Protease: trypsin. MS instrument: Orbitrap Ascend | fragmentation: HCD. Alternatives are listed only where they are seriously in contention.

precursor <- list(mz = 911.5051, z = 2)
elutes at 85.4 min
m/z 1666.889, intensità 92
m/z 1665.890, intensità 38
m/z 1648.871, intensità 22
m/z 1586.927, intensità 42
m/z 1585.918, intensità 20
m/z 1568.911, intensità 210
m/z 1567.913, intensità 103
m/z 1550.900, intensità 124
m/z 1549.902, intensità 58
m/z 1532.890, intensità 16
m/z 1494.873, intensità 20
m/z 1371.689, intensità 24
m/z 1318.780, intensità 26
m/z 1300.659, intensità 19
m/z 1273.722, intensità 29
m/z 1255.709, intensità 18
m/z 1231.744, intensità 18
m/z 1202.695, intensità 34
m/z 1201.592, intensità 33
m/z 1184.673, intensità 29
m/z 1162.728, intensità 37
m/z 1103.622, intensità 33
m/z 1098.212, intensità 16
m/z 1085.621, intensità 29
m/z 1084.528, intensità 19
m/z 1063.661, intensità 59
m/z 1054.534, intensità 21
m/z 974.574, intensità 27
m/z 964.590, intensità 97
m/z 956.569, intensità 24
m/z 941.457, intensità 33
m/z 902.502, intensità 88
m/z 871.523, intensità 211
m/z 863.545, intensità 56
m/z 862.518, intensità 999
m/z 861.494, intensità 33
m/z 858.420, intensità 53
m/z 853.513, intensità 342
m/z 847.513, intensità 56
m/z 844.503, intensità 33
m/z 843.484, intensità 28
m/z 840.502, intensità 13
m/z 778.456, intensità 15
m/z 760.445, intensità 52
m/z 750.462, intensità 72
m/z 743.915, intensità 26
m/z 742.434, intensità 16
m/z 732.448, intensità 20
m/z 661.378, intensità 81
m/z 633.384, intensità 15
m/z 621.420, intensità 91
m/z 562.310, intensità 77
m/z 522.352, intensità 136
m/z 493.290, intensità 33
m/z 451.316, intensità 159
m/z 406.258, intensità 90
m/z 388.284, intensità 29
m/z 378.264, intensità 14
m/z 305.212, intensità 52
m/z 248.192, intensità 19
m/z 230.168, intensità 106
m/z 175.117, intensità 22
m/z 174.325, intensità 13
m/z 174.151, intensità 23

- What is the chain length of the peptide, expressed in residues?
  Length: 11 residues.

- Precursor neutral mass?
  Neutral mass: 1820.996 Da; formula: (m/z − 1.00728) × 2.

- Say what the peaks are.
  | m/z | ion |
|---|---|
| 451.32 | y1 |
| 522.35 | y2 |
| 621.42 | y3 |
| 750.46 | y4 |
| 863.55 | y5 |
| 964.59 | y6 |
| 1063.66 | y7 |
| 1162.73 | y8 |
| 406.26 | b1 |
| 493.29 | b2 |
| 858.42 | b5 |
| 1201.59 | b8 |
| 1300.66 | b9 |
| 1371.69 | b10 |
| 732.45 | y4-H2O |
| 1231.74 | y9-H3PO4 |
| 1318.78 | y10-H3PO4 |
| 562.31 | b3-H3PO4 |
| 661.38 | b4-H3PO4 |
| 760.45 | b5-H3PO4 |
| 861.49 | b6-H3PO4 |
| 941.46 | b6-H2O |
| 974.57 | b7-H3PO4 |
| 1054.53 | b7-H2O |
| 1103.62 | b8-H3PO4 |
| 1273.72 | b10-H3PO4 |
| 378.26 | a1 |
| 862.52 | precursor-H3PO4++ |
| 902.50 | precursor-H2O++ |
| 305.21 | intact tag |

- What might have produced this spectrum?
  (tmtpro)-TSS(ph)VVTLEVAK(tmtpro) - 98%